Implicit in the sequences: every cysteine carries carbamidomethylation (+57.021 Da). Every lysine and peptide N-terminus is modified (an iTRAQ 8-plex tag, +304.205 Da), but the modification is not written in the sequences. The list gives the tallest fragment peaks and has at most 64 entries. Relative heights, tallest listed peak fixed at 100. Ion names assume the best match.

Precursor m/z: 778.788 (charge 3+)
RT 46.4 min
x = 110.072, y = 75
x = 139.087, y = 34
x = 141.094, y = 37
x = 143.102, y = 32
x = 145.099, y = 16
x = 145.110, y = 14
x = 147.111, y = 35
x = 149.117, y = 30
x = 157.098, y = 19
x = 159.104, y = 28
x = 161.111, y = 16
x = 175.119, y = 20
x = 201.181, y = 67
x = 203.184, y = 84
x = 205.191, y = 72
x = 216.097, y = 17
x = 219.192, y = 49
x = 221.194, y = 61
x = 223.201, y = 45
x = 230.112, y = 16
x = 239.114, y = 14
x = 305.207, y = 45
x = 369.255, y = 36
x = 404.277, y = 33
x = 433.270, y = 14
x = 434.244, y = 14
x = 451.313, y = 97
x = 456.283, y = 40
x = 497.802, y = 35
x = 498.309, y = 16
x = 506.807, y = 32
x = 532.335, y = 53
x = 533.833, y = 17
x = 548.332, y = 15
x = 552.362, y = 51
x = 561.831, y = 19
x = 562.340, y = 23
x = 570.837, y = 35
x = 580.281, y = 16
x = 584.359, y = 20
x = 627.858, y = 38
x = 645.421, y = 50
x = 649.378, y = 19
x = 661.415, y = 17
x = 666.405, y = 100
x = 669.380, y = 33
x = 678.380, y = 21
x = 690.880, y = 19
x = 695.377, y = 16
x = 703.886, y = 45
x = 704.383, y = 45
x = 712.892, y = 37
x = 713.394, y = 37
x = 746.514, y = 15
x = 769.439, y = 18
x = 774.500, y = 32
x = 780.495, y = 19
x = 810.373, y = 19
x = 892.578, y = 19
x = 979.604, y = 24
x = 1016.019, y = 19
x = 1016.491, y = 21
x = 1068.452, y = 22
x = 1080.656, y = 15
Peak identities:
110.072 Imm-H
216.097 int. NT
230.112 int. TQ
404.277 b1
451.313 y1
456.283 b5(2+)
497.802 b6-H2O(2+)
506.807 b6(2+)
532.335 b2
552.362 y2
561.831 b7-H2O(2+)
570.837 b7(2+)
627.858 b8(2+)
645.421 b3
649.378 y3-NH3
666.405 y3
669.380 b9-H2O(2+)
678.380 b9(2+)
703.886 y10-NH3(2+)
704.383 y10-NH3(2+) isotope
712.892 b10-H2O(2+)
713.394 b10-NH3(2+)
769.439 b11-H2O(2+)
892.578 y5
979.604 y6
1080.656 y7
Candidate: VQLLH(ox)TQNTSLINTK
Probability correct: 30%
Observed mass: 2333.342 Da

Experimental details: The biological source of the sample is Sus scrofa domesticus. Sample details: run type: fraction series; strain: Duroc x Landrace x Large White crossbred; material: longissimus dorsi skeletal muscle; multiplexed diets: control (1.31% lysine), lysine deficiency (0.83% lysine), lysine rescue, pooled reference; fraction: 8. Peptides were produced with trypsin as the protease. The peptide ions were fragmented by HCD; the mass spectrometer was Orbitrap Fusion.